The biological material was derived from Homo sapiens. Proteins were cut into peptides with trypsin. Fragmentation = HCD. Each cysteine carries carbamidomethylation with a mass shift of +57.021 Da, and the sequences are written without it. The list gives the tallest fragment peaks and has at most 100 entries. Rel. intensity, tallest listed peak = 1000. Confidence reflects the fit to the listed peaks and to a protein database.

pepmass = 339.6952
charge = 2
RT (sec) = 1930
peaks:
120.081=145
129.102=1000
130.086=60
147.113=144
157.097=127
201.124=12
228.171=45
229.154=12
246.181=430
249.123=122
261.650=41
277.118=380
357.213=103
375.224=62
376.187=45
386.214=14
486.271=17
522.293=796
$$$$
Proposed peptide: GVFEVK
Confidence: 95%
Also possible: nothing close
Elemental formula: C32H51N7O9 | Monoisotopic mass: 677.3748 Da | Share of listed intensity explained: 99% | Bonds covered: 4 of 5
Peaks accounted for: 120.081 [F immonium], 129.102 [a(2)], 130.086 [y(1)-NH3], 147.113 [y(1)], 157.097 [b(2)], 228.171 [y(2)-H2O], 229.154 [y(2)-NH3], 246.181 [y(2)], 249.123 [FE-CO internal], 261.650 [y(4)++], 277.118 [FE internal], 357.213 [y(3)-H2O], 375.224 [y(3)], 376.187 [VFE internal], 522.293 [y(4)]